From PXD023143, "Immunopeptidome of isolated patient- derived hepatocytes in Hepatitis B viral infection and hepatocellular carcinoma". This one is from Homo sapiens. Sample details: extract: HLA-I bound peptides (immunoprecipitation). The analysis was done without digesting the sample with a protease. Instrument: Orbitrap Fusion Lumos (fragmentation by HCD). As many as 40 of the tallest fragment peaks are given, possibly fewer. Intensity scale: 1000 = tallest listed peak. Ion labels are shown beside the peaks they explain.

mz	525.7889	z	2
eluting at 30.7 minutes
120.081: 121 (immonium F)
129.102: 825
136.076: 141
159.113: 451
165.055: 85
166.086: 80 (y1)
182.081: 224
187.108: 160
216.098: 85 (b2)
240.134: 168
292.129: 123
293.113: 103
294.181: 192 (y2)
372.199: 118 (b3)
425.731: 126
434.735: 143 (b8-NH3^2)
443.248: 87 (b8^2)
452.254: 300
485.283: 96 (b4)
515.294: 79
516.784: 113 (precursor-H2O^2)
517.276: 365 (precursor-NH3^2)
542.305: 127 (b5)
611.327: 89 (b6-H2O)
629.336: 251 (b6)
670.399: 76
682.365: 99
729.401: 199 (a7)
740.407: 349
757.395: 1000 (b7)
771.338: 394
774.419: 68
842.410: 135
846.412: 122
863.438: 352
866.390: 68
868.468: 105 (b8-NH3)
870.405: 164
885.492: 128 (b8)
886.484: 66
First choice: SQRLGSQKF
Reliability: 0.99
Mods: none | Elemental formula: C45H75N15O14 | Monoisotopic mass: 1049.5618 Da | Backbone bonds with an ion: 7 of 8 | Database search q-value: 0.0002 | Protein: Metaxin-1 (MTX1, Q13505) | Protein's organism: Homo sapiens | Measured neutral mass: 1049.563 Da | Order not fixed by the main ion series: S1-Q2